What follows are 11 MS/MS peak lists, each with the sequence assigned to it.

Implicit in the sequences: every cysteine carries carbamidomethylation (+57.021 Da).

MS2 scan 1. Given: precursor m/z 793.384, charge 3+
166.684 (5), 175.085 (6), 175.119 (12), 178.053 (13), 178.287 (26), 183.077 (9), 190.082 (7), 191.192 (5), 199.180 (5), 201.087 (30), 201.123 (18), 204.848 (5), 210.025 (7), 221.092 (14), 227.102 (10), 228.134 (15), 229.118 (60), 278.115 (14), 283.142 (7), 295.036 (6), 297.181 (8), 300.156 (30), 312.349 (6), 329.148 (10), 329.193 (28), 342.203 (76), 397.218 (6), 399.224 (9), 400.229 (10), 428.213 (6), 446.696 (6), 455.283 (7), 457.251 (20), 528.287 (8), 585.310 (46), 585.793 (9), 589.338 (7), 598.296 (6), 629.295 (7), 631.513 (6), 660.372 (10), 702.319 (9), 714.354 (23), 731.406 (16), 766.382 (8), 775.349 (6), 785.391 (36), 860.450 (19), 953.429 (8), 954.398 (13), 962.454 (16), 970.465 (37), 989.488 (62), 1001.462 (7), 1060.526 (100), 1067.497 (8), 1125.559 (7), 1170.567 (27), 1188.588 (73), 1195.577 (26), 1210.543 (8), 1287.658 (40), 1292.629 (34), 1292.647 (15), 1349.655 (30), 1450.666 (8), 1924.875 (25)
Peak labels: y1 (175.119) | y3 (329.193) | y4 (400.229) | y5 (457.251) | y6 (528.287) | y7 (585.310) | y8 (714.354) | y9 (785.391) | y11 (970.465) | y13 (1195.577) | y13²⁺ (598.296) | y14 (1292.629) | y15 (1349.655) | b2 (229.118) | b3 (342.203) | b4 (455.283) | a2 (201.123) | int PQG (283.142) | int QAE (329.148)
Putative peptide: DLLLPESCTGPPQGQAEGAGAPGR (prob. 99%)
Elemental formula: C99H160N30O36S

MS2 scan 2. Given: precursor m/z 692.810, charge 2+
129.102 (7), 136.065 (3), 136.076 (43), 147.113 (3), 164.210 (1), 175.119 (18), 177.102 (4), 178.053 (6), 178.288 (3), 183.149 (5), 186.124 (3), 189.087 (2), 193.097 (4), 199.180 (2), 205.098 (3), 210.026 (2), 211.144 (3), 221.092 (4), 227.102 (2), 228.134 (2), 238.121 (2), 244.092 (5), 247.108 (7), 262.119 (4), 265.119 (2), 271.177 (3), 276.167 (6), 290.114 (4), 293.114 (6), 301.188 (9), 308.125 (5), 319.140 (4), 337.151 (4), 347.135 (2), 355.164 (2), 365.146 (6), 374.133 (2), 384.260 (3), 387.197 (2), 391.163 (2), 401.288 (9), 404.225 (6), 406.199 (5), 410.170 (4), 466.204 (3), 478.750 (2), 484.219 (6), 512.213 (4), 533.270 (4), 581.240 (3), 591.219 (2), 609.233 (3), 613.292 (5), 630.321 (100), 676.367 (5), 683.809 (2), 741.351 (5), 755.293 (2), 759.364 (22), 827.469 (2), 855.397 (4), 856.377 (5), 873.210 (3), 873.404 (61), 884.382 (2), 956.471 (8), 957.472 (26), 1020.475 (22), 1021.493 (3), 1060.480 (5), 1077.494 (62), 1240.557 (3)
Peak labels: y1 (175.119) | y2 (276.167) | y3 (404.225) | y4 (533.270) | y5 (630.321) | y6 (759.364) | y7 (873.404) | y8 (1020.475) | y9 (1077.494) | y10 (1240.557) | b3 (308.125) | b4 (365.146) | b5 (512.213) | b7 (755.293) | y3-NH3 (387.197) | y5-NH3 (613.292) | y6-H2O (741.351) | y7-H2O (855.397) | y7-NH3 (856.377) | y9-NH3 (1060.480) | b3-H2O (290.114) | b4-H2O (347.135) | b6-NH3 (609.233) | a4 (337.151) | a5 (484.219) | precursor-H2O²⁺ (683.809) | int GF-CO (177.102) | int GY-CO (193.097) | int GF (205.098) | int GY (221.092) | int EP (227.102) | int NE (244.092) | int FN (262.119) | int GFN (319.140) | int PEQ (355.164) | int FNE (391.163) | imm. Y (136.076)
Putative peptide: SGYGFNEPEQTR (prob. 99%)
Elemental formula: C59H85N17O22

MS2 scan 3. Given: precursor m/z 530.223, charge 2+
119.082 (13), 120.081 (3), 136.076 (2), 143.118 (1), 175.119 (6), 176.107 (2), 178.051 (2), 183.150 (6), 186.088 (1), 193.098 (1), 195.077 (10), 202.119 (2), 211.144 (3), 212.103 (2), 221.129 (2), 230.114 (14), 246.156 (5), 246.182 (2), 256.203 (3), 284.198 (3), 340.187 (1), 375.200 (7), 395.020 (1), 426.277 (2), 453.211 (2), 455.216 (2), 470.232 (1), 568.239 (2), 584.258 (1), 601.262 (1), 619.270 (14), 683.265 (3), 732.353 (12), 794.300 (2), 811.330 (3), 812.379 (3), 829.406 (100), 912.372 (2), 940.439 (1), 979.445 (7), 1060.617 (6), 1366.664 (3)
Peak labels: y1 (175.119) | y3 (453.211) | y4 (568.239) | y5 (683.265) | y6 (811.330) | y7 (912.372) | y6-NH3 (794.300) | a2 (221.129) | imm. F (120.081) | imm. Y (136.076)
Putative peptide: FTQDDYDR (prob. 90%)
Elemental formula: C45H62N12O18

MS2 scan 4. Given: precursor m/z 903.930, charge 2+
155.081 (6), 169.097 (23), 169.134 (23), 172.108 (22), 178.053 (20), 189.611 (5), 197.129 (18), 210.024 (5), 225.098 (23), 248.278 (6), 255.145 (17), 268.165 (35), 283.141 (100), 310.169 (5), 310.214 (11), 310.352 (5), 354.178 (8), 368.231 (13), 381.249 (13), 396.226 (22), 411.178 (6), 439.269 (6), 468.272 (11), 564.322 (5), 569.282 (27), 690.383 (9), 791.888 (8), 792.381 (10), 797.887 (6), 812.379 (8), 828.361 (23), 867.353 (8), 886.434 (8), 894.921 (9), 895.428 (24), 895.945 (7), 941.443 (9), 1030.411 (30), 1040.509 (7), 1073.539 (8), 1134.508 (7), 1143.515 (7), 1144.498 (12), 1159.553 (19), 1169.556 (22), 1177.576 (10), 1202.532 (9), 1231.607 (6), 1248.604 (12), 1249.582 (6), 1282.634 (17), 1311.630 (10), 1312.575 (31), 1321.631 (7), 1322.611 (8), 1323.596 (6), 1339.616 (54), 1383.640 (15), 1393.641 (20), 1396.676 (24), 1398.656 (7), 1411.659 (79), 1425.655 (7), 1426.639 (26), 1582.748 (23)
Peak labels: y4 (569.282) | y7 (828.361) | y8 (941.443) | y9 (1040.509) | y10 (1169.556) | y11 (1282.634) | y12 (1396.676) | y13 (1582.748) | y13²⁺ (791.888) | b2 (225.098) | b3 (411.178) | precursor-H2O²⁺ (894.921) | precursor-NH3²⁺ (895.428)
Putative peptide: HSWNLEVLSGDHEQR (prob. 99%)
Elemental formula: C77H115N25O26

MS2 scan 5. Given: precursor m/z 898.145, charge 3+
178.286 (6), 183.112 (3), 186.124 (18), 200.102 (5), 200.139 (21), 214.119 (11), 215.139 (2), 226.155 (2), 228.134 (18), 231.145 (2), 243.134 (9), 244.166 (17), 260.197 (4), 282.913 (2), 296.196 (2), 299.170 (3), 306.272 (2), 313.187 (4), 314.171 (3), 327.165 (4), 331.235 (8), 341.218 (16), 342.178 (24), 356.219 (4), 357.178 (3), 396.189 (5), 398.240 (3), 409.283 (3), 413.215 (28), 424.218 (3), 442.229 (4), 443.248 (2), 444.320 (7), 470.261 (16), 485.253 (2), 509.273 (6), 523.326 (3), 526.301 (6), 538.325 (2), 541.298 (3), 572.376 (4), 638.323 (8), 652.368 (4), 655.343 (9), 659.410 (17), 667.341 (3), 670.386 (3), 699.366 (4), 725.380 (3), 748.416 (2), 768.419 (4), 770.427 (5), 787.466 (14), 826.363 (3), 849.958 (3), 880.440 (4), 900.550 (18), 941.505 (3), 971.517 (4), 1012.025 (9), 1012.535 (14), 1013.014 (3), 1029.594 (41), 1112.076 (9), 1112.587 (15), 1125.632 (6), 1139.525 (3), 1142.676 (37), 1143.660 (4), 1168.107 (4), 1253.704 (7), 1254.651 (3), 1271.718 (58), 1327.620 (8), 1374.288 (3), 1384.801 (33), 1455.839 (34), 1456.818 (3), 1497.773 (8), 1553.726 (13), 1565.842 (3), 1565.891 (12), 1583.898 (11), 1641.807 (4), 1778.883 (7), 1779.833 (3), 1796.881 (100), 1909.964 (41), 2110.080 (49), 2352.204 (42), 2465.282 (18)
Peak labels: y2 (244.166) | y5 (541.298) | y7 (725.380) | y9 (971.517) | y14 (1497.773) | y17 (1796.881) | y18 (1909.964) | y19²⁺ (1012.025) | y20 (2110.080) | y22 (2352.204) | y23 (2465.282) | b2 (228.134) | b3 (341.218) | b4 (470.261) | b21²⁺ (1112.076) | y2-H2O (226.155) | y17-H2O (1778.883) | b6-H2O (652.368) | a2 (200.139) | int LIE (356.219) | int IELS (443.248) | y19²⁺ isotope (1012.535) | b21²⁺ isotope (1112.587)
Putative peptide: NLIELSLLPSDTGRPDVFSPAPEPK (prob. 99%)
Elemental formula: C121H194N30O39

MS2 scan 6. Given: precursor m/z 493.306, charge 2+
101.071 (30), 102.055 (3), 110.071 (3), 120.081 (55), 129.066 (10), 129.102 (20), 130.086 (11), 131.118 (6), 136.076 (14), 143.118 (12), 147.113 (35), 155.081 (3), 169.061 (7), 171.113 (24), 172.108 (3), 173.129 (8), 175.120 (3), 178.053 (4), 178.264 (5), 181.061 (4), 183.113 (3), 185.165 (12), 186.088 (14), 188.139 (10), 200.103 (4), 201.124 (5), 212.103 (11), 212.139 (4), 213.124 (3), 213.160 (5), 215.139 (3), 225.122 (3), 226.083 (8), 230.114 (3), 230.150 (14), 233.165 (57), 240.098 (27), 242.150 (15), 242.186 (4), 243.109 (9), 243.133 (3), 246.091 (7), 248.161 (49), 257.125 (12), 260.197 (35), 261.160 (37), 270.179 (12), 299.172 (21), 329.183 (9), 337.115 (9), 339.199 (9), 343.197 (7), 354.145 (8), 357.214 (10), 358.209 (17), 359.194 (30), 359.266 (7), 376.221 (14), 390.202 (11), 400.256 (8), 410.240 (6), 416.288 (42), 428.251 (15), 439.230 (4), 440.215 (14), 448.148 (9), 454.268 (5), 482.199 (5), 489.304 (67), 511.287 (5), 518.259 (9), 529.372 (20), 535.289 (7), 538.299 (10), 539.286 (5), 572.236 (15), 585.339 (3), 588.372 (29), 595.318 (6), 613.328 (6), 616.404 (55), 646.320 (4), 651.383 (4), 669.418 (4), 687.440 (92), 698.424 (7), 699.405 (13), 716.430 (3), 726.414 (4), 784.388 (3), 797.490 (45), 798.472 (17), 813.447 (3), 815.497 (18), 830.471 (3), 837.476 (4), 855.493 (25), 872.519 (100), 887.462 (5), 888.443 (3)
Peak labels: y1 (147.113) | y2 (260.197) | y3 (359.266) | y4 (416.288) | y5 (529.372) | y6 (616.404) | y7 (687.440) | y8 (815.497) | y9 (872.519) | b2 (171.113) | b3 (299.172) | b8 (726.414) | y1-H2O (129.102) | y1-NH3 (130.086) | y2-H2O (242.186) | y8-H2O (797.490) | y8-NH3 (798.472) | y9-NH3 (855.493) | y9-NH3²⁺ (428.251) | b5-H2O (439.230) | b5-NH3 (440.215) | a2 (143.118) | a8 (698.424) | int QA-CO (172.108) | int SL-CO (173.129) | int SL-H2O (183.113) | int VI-CO (185.165) | int GQ (186.088) | int QA (200.103) | int SL (201.124) | int VI (213.160) | int GQA (257.125) | int LGV (270.179) | int ASLG (329.183) | int SLGV (357.214) | imm. Q (101.071)
Putative peptide: LGQASLGVIK (prob. 99%)
Elemental formula: C44H80N12O13

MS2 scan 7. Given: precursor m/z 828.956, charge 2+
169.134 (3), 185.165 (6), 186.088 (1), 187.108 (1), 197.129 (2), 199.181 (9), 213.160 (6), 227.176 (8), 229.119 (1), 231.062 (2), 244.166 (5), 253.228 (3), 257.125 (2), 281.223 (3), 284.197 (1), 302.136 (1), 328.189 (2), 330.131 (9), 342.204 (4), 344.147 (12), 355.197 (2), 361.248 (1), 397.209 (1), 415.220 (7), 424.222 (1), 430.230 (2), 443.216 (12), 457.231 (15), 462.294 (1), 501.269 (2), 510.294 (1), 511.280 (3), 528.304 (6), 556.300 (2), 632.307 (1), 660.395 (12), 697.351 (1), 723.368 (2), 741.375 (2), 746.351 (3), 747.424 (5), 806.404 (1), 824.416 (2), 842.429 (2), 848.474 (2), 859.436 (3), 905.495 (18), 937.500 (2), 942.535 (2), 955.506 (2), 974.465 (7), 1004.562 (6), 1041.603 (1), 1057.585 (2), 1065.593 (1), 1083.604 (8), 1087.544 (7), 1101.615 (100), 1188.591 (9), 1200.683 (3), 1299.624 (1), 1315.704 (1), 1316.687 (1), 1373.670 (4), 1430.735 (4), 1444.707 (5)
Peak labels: y3 (361.248) | y4 (462.294) | y6 (660.395) | y7 (747.424) | y8 (848.474) | y9 (905.495) | y10 (1004.562) | y11 (1101.615) | y12 (1200.683) | y13 (1315.704) | y14 (1430.735) | b2 (227.176) | b3 (342.204) | b4 (457.231) | b5 (556.300) | y11-H2O (1083.604) | a2 (199.181) | a5 (528.304) | int VP-CO (169.134) | int VP (197.129) | int LD (229.119) | int DD (231.062) | int DDV (330.131) | int LDD (344.147) | int PVGT (355.197) | int LDDV (443.216)
Putative peptide: ILDDVPVGTSPTTTLK (prob. 99%)
Elemental formula: C73H125N17O26

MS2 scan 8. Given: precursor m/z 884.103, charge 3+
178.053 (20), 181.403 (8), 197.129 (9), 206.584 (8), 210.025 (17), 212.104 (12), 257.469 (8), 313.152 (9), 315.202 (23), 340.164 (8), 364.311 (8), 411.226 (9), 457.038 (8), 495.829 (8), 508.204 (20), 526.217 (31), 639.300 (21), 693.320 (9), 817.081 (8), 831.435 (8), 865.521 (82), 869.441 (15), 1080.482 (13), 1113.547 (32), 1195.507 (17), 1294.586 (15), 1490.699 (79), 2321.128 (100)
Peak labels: y3 (315.202) | y9 (1080.482) | y10 (1195.507) | y11 (1294.586) | y13 (1490.699) | y20 (2321.128) | y21³⁺ (817.081) | b3-NH3 (313.152) | int PV (197.129) | int PN (212.104) | int PNQ (340.164) | int PVVD (411.226)
Putative peptide: NSKPNQVTYKPVVDQENSCFPAK (prob. 90%)
Elemental formula: C115H180N32O38S

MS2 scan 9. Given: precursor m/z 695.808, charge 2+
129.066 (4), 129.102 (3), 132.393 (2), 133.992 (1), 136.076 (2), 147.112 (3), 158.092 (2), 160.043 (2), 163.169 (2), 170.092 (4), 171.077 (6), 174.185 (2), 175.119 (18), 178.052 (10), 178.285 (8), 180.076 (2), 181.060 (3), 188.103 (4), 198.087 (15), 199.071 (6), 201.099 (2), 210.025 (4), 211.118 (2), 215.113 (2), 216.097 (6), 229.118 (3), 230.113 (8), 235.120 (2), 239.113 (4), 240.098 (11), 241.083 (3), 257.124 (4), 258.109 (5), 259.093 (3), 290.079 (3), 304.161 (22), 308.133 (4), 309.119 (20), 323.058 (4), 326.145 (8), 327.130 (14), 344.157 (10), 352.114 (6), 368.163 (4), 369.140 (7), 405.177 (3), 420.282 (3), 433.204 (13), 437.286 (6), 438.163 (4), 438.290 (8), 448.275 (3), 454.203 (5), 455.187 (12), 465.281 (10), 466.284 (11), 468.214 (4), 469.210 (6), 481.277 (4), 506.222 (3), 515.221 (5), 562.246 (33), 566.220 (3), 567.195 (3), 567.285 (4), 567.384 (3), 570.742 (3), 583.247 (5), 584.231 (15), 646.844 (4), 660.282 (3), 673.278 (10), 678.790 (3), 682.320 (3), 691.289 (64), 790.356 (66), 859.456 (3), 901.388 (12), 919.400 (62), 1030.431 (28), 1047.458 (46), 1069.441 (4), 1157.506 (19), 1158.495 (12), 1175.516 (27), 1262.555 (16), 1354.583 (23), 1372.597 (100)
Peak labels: y1 (175.119) | y2 (304.161) | y3 (433.204) | y4 (562.246) | y5 (691.289) | y6 (790.356) | y7 (919.400) | y8 (1047.458) | y9 (1175.516) | y10 (1262.555) | b2 (216.097) | b3 (344.157) | y1-NH3 (158.092) | y5-H2O (673.278) | y7-H2O (901.388) | y8-NH3 (1030.431) | y9-H2O (1157.506) | y9-NH3 (1158.495) | b2-H2O (198.087) | b2-NH3 (199.071) | b3-H2O (326.145) | b3-NH3 (327.130) | b4-H2O (454.203) | b4-NH3 (455.187) | b5-H2O (583.247) | b5-NH3 (584.231) | b6-H2O (682.320) | b9-H2O (1069.441) | a2 (188.103) | int EV (229.118) | int QE-CO (230.113) | int QE-H2O (240.098) | int EE-H2O (241.083) | int QQ (257.124) | int QE (258.109) | int EE (259.093)
Putative peptide: QSQQEVEEEER (prob. 99%)
Elemental formula: C54H87N17O26

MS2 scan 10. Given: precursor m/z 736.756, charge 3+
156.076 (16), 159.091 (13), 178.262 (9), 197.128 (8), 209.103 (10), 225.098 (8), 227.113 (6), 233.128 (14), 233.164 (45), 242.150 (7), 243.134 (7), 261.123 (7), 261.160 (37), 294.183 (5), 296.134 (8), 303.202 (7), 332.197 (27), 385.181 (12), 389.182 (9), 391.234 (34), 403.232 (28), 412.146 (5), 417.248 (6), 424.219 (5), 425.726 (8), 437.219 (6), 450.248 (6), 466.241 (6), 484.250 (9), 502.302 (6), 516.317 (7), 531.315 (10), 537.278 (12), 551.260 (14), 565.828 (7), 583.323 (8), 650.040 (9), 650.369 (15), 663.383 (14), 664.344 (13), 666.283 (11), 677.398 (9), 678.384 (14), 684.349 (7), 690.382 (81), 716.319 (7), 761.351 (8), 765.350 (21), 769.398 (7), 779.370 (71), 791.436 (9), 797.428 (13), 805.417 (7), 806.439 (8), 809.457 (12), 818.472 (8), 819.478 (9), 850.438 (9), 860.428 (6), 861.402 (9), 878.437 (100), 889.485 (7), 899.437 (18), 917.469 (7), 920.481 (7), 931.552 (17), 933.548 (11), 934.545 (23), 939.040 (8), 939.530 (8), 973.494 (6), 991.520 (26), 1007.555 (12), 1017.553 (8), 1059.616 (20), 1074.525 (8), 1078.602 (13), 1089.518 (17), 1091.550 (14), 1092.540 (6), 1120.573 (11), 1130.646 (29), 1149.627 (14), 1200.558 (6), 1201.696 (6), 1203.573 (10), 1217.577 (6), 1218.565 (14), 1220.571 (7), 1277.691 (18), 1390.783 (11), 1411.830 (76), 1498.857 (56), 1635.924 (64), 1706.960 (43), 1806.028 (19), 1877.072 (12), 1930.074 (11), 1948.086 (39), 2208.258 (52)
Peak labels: y2 (294.183) | y3 (391.234) | y6 (690.382) | y7 (818.472) | y8 (931.552) | y9 (1059.616) | y10 (1130.646) | y10²⁺ (565.828) | y11 (1201.696) | y13 (1411.830) | y14 (1498.857) | y15 (1635.924) | y16 (1706.960) | y17 (1806.028) | y18 (1877.072) | y18²⁺ (939.040) | y19 (1948.086) | y19³⁺ (650.040) | b2 (261.160) | b3 (332.197) | b4 (403.232) | b5 (502.302) | b8 (797.428) | b10 (1007.555) | b11 (1078.602) | b12 (1149.627) | b13 (1277.691) | b14 (1390.783) | y15-H2O²⁺ (809.457) | y19-H2O (1930.074) | a2 (233.164) | precursor (2208.258) | int AH (209.103) | int HS (225.098) | int QL (242.150) | int AHS (296.134) | y19³⁺ isotope (650.369) | y7 isotope (819.478)
Putative peptide: FLAAVAHSPLAAQLKPTTPFK (prob. 99%)
Elemental formula: C105H166N26O26

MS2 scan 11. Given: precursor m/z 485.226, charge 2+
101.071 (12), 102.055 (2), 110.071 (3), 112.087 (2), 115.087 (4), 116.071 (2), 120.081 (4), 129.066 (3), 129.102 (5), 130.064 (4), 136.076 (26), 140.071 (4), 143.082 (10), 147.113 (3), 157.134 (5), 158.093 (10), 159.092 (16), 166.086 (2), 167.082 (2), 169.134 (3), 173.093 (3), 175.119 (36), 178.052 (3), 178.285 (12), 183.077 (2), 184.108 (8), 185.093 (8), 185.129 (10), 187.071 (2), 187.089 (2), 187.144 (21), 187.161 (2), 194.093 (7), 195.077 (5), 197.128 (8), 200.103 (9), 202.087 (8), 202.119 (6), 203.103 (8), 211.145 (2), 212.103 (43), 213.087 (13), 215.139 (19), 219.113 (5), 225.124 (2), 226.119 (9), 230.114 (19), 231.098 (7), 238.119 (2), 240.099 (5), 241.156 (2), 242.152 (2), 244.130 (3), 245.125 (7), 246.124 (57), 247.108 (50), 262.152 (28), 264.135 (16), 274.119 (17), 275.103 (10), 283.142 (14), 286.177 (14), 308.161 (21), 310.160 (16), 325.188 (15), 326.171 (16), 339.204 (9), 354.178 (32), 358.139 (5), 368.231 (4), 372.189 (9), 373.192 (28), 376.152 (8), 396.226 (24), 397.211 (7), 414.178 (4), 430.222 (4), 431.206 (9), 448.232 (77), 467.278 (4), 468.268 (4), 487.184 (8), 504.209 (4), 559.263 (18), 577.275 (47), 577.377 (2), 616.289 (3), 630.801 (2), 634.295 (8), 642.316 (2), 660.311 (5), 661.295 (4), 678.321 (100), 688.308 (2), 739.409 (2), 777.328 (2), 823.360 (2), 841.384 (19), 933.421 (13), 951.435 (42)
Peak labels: y1 (175.119) | y2 (262.152) | y3 (448.232) | y4 (577.275) | y5 (678.321) | y6 (841.384) | y1-NH3 (158.093) | y2-NH3 (245.125) | y3-H2O (430.222) | y3-NH3 (431.206) | y4-H2O (559.263) | y5-H2O (660.311) | y5-NH3 (661.295) | b2-H2O (274.119) | b2-NH3 (275.103) | b3-NH3 (376.152) | b4-H2O (504.209) | b6-H2O (777.328) | a1 (101.071) | a2 (264.135) | imm. E (102.055) | imm. R-NH3 (112.087) | imm. Y (136.076) | imm. W (159.092)
Putative peptide: QYTEWSR (prob. 99%)
Elemental formula: C43H60N12O14

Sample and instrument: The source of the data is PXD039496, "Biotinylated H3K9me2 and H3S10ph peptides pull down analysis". Sample from Mus musculus. Mouse spermatogonial stem cells were differentiated in vitro for 48 h by co-culture with testicular somatic cells, and lysates were used for pull-down with biotinylated histone H3 peptides. Unmodified H3, H3K9me2 and H3S10ph peptide baits (three replicates each) were compared to identify modification-specific binding proteins. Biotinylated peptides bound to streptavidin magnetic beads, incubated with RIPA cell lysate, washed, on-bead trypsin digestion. For digestion, trypsin was used. The experiment used Orbitrap Fusion Lumos as its mass spectrometer. Fragments with a clear isotope pattern were recalculated as singly charged ions.